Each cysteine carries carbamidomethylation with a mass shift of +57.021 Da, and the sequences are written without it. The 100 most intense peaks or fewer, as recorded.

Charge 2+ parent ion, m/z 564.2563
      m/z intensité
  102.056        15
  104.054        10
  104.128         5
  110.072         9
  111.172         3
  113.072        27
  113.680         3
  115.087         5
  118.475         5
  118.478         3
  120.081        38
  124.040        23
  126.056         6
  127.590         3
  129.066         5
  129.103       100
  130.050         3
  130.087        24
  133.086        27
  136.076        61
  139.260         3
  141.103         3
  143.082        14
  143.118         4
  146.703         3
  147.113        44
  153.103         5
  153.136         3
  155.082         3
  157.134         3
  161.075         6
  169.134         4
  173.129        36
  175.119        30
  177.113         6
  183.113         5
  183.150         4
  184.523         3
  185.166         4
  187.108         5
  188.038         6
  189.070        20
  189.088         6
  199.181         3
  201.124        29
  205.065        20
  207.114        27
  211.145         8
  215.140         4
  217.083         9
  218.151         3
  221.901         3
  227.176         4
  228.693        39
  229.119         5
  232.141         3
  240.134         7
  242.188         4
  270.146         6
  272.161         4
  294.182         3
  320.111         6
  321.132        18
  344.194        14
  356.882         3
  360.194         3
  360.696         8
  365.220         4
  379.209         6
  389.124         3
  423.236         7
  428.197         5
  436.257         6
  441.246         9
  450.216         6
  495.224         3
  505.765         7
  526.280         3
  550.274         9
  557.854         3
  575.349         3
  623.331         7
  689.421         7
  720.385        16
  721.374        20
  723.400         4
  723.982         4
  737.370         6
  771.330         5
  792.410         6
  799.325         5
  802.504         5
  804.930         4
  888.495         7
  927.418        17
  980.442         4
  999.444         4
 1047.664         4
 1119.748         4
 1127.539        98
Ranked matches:
- GM(+15.99)MAGPMAAFK (moderate)
- GMM(+15.99)AGPMAAFK (very weak)
The fragments leave the site open.
Protein's organism: Mus musculus
Observed mass: 1126.498 Da
Fragment annotation under the best match: 104.054 -> immonium M; 120.081 -> immonium F; 129.103 -> y(1)-H2O; 130.087 -> y(1)-NH3; 147.113 -> y(1); 205.065 -> b(2); 294.182 -> y(2); 365.220 -> y(3); 436.257 -> y(4); 550.274 -> y(5)-NH3; 721.374 -> y(7); 792.410 -> y(8)

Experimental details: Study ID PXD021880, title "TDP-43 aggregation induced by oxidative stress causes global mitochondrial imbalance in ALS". This one is from Mus musculus. The enzyme used for digestion was trypsin. Instrument used: Q Exactive HF. Note that fragments of known charge are reported as if singly charged.